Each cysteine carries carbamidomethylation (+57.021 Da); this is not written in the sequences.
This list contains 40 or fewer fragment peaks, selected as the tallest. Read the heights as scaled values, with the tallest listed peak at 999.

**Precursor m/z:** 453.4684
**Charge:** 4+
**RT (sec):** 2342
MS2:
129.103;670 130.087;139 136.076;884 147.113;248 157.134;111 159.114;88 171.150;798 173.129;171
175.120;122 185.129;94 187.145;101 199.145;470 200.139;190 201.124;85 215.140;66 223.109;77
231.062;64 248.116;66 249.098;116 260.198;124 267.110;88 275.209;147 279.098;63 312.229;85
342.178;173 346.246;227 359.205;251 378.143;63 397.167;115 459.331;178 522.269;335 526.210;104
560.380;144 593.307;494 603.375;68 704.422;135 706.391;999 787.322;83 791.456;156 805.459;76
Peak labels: 147.113 [y1 +K], 275.209 [y2 +K], 346.246 [y3 +A], 459.331 [y4 +L], 560.380 [y5 +T], 397.167 [b3 +MQH], 526.210 [b4 +E], 787.322 [b6 +FN], 129.103 [y1-H2O], 130.087 [y1-NH3], 136.076 [Imm-Y]
Sequences that fit: {"MQHEFNYDDATLAKK": "99%"}
Mods: none
Elemental formula: C79H119N21O26S
Calculated mass: 1809.8356 Da
Precursor error: +4.9 ppm
Source protein: Formate--tetrahydrofolate ligase (ftsH, Q1PUK7)

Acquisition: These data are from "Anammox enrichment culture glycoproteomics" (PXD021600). Species in the dataset: Candidatus Kuenenia stuttgartensis and Candidatus Brocadia sapporoensis. The sample: material: enrichment culture biomass. For digestion, trypsin was used. The mass spectrometer used was Q Exactive, with HCD as the fragmentation method.